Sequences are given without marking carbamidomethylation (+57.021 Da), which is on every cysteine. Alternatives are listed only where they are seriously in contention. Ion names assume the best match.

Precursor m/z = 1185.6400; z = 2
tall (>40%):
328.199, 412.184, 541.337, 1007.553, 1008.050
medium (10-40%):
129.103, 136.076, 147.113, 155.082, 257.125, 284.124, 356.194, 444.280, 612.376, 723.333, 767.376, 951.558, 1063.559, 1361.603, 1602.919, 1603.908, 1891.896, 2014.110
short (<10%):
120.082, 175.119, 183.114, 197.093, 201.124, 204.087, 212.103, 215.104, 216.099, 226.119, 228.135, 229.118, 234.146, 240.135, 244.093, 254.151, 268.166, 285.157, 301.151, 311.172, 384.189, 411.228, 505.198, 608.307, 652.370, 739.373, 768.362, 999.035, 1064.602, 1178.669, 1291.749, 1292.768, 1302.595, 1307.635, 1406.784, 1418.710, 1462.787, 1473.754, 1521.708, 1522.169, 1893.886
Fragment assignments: 147.11 y1 +K | 234.15 y2 +S | 444.28 y4 +PI | 541.34 y5 +P | 612.38 y6 +A | 951.56 y9 +PLE | 1178.67 y11 +NL | 1291.75 y12 +L | 1406.78 y13 +D | 1602.92 y15 +PV | 2014.11 y19 | 1007.55 y19^2 | 257.13 b4 | 356.19 b5 +V | 767.38 b9 | 1418.71 b15 | 129.10 y1-18 | 999.04 y19-17^2 | 328.20 a5 | 739.37 a9 | 155.08 int PG | 183.11 int IS-18 | 201.12 int IS | 215.10 int VD | 226.12 int QP | 228.14 int LN | 229.12 int DL | 254.15 int GVP | 284.12 int PGE | 285.16 int GAGV | 311.17 int GVPG | 411.23 int PLEA | 412.18 int PGEQ | 608.31 int PGEQPV | 652.37 int PVDLNL | 1008.05 y19^2 iso1 | 1603.91 y15 iso1
Top candidate: AGAGVPGEQPVDLNLPLEAPPISK via the M+1 peak
Certainty: 90%
Mods: none
Theoretical neutral mass: 2368.2638 Da
Bonds covered: 12 of 23
Protein: Protein AHNAK2 (AHNAK2, Q8IVF2)
Species: Homo sapiens
Residues whose order the peaks leave open: A1-G4, P6-Q9, P10-V11, N14-L15, P16-E18, P21-I22

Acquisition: The sample originates from Homo sapiens. Recorded for this sample: material: cells; extract: HLA class I bound peptides (immunoprecipitation); fraction: SCX fraction 1. Precursor fragmentation: HCD.